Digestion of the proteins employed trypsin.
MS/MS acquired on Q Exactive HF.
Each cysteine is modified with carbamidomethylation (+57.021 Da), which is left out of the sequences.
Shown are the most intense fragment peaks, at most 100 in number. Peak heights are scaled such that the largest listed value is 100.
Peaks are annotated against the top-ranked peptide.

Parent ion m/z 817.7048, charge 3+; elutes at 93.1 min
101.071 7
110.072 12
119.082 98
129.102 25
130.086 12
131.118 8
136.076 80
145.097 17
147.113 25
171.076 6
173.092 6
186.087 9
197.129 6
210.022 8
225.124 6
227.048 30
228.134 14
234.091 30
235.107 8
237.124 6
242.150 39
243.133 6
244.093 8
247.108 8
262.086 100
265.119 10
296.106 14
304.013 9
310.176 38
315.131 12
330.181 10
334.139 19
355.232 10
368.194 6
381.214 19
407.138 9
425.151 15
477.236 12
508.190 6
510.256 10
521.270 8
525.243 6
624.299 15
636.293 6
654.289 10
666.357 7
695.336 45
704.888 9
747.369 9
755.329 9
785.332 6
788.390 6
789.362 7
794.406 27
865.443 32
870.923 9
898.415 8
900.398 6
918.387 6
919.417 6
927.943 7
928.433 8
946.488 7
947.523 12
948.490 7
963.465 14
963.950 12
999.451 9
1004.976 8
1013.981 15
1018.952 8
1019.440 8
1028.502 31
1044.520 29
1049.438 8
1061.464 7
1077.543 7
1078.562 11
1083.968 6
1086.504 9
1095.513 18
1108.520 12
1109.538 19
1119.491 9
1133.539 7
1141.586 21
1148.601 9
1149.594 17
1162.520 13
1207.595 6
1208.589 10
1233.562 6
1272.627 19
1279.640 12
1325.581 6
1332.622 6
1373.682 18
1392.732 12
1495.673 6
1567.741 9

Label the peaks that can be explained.
147.113 [y1 +K]; 310.176 [y2 +Y]; 381.214 [y3 +A]; 510.256 [y4 +E]; 624.299 [y5 +N]; 695.336 [y6 +A]; 794.406 [y7 +V]; 865.443 [y8 +A]; 1028.502 [y9 +Y]; 1141.586 [y10 +L]; 1272.627 [y11 +M]; 1373.682 [y12 +T]; 927.943 [y17^2+]; 963.465 [y18^2+ +A]; 1013.981 [y19^2+ +T]; 1095.513 [y20^2+ +Y]; 262.086 [b2 +TC]; 425.151 [b3 +Y]; 129.102 [y1-18]; 130.086 [y1-17]; 1004.976 [y19-18^2+]; 1086.504 [y20-18^2+]; 407.138 [b3-18]; 508.190 [b4-18]; 234.091 [a2]; 145.097 [internal TA-28]; 173.092 [internal TA]; 186.087 [internal AN]; 235.107 [internal YA]; 237.124 [internal YT-28]; 242.150 [internal AVA]; 244.093 [internal NE]; 247.108 [internal YT-18]; 265.119 [internal YT]; 315.131 [internal ANE]; 110.072 [imm H]; 136.076 [imm Y]

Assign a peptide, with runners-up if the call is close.
TCYTADATGHTMLYAVANEAYK
Certainty: 99%
Other possibilities: none found

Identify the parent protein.
Fumarate reductase flavoprotein subunit (frdA, A0AAI8MPC7), residues 149 to 170.

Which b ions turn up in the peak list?
b2 and b3.